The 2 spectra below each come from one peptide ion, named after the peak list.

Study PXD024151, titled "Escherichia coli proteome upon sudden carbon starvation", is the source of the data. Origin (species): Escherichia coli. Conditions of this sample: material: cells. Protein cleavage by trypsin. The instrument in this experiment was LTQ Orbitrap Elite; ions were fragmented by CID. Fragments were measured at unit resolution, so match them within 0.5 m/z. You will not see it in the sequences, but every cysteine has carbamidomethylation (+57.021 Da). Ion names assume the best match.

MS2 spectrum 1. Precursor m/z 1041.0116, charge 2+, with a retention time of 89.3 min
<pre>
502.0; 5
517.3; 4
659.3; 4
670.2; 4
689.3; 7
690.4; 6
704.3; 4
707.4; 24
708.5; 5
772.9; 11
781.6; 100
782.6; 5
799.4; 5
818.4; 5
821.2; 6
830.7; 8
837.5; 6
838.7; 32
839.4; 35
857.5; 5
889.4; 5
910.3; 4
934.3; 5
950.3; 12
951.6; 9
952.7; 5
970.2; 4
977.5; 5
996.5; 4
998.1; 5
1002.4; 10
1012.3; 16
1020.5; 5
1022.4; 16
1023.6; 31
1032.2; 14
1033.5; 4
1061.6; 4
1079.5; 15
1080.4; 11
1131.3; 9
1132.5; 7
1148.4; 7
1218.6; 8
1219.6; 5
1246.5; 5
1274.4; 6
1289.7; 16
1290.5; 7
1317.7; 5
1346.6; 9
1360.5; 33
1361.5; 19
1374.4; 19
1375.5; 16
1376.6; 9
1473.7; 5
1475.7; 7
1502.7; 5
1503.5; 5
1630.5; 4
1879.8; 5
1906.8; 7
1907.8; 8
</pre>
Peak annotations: 707.4 [y5], 950.3 [y7 +NE], 1079.5 [y8 +E], 781.6 [y13++], 839.4 [y14++ +D], 704.3 [b7], 1002.4 [b10 +AAR], 1131.3 [b11 +E], 1374.4 [b13 +NE], 1502.7 [b14 +Q], 1630.5 [b15 +Q], 1906.8 [b17 +YI], 1061.6 [y8-H2O], 1218.6 [y9-NH3], 1289.7 [y10-NH3], 1360.5 [y11-NH3], 1473.7 [y12-NH3], 1346.6 [a13], 772.9 [y13-H2O++ or y13-NH3++], 1032.2 [parent-H2O++], 708.5 [y5 isotope], 1080.4 [y8 isotope], 1219.6 [y9-NH3 isotope], 1290.5 [y10-NH3 isotope], 1361.5 [y11-NH3 isotope], 1375.5 [b13 isotope], 1503.5 [b14 isotope], 1907.8 [b17 isotope]
First choice: AAFDDAIAARENEQQYIR (confidence 99%)
Molecular formula: C89H137N27O31
Theoretical neutral mass: 2079.9974 Da
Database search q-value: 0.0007
Protein match: Protein HflK (hflK, P0ABC8)
Species: Escherichia coli
Measured neutral mass: 2080.009 Da
Residues whose order the peaks leave open: A1-D4, A6-I7, A8-R10, N12-E13, Y16-I17

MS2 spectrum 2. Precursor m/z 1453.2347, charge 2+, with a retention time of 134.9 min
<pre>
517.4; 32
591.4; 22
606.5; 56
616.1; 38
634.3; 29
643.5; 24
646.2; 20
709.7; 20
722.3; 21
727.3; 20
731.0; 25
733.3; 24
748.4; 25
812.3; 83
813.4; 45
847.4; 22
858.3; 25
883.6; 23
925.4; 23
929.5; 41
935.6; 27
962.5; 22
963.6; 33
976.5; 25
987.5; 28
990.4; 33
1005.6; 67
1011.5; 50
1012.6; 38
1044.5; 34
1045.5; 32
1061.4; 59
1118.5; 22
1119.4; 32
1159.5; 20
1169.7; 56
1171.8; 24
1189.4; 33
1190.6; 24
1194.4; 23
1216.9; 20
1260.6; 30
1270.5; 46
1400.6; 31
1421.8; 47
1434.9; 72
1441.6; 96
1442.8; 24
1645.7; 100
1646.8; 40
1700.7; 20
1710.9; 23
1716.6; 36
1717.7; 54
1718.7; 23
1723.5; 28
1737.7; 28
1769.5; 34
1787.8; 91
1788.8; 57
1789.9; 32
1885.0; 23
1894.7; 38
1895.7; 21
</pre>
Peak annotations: 616.1 [y6], 812.3 [y8 +PV], 1011.5 [y11 +GAA], 1270.5 [y14 +TGT], 1441.6 [y17 +GGG], 1645.7 [y19 +GM[+15.9949]], 1716.6 [y20 +A], 1787.8 [y21 +A], 858.3 [b9], 1118.5 [b11 +FI], 1189.4 [b12 +A], 1260.6 [b13 +A], 1894.7 [b21], 813.4 [y8 isotope], 1012.6 [y11 isotope], 1190.6 [b12 isotope], 1442.8 [y17 isotope], 1646.8 [y19 isotope], 1788.8 [y21 isotope], 1895.7 [b21 isotope]
First choice: AALEGADMVFIAAGM[+15.9949]GGGTGTGAAPVVAEVAK (confidence 90%)
Molecular formula: C125H205N33O42S2
Theoretical neutral mass: 2904.4361 Da
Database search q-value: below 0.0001
Protein match: Cell division protein FtsZ (ftsZ, P0A9A8)
Species: Escherichia coli
Measured neutral mass: 2904.455 Da
Residues whose order the peaks leave open: A1-V9, F10-I11, G14-M15, T19-T21, G22-A24, P25-V26, V27-K32